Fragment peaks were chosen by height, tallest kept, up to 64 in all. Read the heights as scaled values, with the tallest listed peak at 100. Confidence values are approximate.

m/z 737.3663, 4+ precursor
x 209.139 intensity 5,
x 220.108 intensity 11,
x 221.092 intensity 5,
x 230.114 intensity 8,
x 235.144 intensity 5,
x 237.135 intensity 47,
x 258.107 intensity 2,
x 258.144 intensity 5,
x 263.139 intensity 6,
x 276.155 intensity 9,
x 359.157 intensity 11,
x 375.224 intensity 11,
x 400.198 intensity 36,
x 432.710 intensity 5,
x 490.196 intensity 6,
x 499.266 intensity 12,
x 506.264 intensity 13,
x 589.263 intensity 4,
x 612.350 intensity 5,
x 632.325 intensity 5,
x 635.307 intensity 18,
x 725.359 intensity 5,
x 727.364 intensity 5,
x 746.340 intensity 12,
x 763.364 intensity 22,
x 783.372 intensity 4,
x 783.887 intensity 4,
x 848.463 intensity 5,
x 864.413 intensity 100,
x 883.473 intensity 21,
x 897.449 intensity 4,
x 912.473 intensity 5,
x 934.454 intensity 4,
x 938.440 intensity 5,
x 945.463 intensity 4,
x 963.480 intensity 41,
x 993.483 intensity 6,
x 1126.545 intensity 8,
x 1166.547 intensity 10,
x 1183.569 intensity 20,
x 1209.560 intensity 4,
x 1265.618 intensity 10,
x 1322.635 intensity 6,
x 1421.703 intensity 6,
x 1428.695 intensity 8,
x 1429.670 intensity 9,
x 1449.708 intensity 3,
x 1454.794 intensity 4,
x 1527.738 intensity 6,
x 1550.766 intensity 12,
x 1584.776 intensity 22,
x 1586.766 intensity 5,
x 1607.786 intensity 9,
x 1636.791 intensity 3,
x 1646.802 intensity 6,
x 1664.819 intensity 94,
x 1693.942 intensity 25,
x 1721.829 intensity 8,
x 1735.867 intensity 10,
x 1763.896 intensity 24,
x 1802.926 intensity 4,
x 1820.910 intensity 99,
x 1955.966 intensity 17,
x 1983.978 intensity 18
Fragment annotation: a2 209.139, int(GY) 221.092, int(TQ) 230.114, int(YV-CO) 235.144, b2 237.135, int(QE) 258.107, y2-H2O 258.144, int(YV) 263.139, y2 276.155, int(TQE) 359.157, y3 375.224, b3 400.198, y7++ 432.710, int(TQEM) 490.196, b4 499.266, y4 506.264, b5 612.350, b11++ 632.325, y5 635.307, y6-NH3 746.340, y6 763.364, y7 864.413, b7 883.473, y8-H2O 945.463, y8 963.480, y9 1126.545, y10-NH3 1166.547, y10 1183.569, y11-NH3 1265.618, y12-NH3 1322.635, b13 1550.766, b14 1607.786, b15-H2O 1646.802, b15 1664.819, b16 1763.896, b17 1820.910, a18 1955.966, b18 1983.978
Hits:
  VHYVLDRPPEGWTGGVGYVTQEMVEK [firm]
PTMs: none | Precursor mass error: -0.7 ppm | Share of listed intensity explained: 81% | Bond coverage: 18 of 25 | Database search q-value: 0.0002 | Source protein: NADH-cytochrome b5 reductase (SMACR_08879, A0A8S9A0G8) | Organism: Sordaria macrospora | Neutral mass: 2945.436 Da | Order not shown by the fragments: V1-H2, D6-R7, P8-G11, W12-T13, E25-K26

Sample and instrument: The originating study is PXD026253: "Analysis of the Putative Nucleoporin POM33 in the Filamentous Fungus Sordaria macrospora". The sample originates from Sordaria macrospora. Experimental condition: material: mycelium; medium: biomalt maize medium (BMM), liquid; time: 3 days growth; extract: anti-TagRFP-T pulldown, in-gel tryptic digest. The peptides come from proteins digested with trypsin. Measured on Q Exactive HF. The software merged each recognised isotope cluster into one peak at charge 1.